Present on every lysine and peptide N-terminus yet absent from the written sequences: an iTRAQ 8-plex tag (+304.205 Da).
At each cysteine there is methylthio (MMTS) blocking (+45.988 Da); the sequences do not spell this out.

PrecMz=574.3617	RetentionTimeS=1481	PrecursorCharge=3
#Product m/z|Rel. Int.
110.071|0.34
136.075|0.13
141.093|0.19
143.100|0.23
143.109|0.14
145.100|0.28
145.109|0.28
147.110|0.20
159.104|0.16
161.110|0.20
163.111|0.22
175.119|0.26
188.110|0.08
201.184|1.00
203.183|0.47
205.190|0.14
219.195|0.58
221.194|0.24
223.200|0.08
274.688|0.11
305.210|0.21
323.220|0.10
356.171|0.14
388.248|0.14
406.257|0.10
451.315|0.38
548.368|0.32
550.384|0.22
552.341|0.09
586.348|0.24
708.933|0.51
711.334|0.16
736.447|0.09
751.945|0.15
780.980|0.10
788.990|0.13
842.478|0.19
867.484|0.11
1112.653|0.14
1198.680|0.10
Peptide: TFKADVK
Estimated probability: 80%
Neutral mass: 1720.063 Da
Assignments: y1 +K at 451.315; y2 +V at 550.384; y4 +AD at 736.447; b1 +T at 406.257; b5++ at 586.348; whole tag at 305.210

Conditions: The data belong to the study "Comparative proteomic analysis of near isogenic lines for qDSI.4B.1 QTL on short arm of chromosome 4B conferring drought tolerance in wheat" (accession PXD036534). Organism of origin: Triticum aestivum. The digesting enzyme was trypsin. Which instrument? Q Exactive HF.